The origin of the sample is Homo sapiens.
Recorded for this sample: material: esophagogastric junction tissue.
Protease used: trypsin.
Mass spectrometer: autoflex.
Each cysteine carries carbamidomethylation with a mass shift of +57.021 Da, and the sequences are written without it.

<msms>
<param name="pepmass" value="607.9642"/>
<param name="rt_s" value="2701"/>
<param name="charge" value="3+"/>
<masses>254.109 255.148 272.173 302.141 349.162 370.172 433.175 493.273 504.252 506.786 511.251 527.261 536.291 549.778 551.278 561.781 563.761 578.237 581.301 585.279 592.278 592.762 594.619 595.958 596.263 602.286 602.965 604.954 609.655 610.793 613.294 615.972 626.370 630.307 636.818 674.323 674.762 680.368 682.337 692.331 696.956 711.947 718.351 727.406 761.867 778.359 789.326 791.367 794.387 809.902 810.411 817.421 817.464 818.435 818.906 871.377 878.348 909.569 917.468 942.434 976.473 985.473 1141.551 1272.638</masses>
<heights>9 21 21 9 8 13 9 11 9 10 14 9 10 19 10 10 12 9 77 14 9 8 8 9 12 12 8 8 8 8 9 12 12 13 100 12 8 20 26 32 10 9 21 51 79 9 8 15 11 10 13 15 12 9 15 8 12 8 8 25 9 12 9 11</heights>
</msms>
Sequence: WLSYPETQHVPLSQH (prob. 0.90)
Formula: C84H120N22O24
Theoretical neutral mass: 1820.8846 Da
Precursor mass error: -7.6 ppm
Matched intensity: 40%
Backbone bonds with an ion: 6 of 14
Protein's organism: Homo sapiens
Neutral mass: 1820.871 Da
Termini: one end was not made by the enzyme
Stretches of unproven order: W1-L2, P5-Q8, P11-H15
Annotation:
| m/z | ion |
|---|---|
| 581.301 | y5 |
| 680.368 | y6 |
| 817.421 | y7 |
| 1272.638 | y11 |
| 636.818 | y11++ |
| 718.351 | y12++ |
| 761.867 | y13++ |
| 809.902 | y14-NH3++ |
| 272.173 | a2 |
| 602.286 | precursor-NH3+++ |
| 692.331 | int PETQHV |
| 810.411 | y14-NH3++ 13C |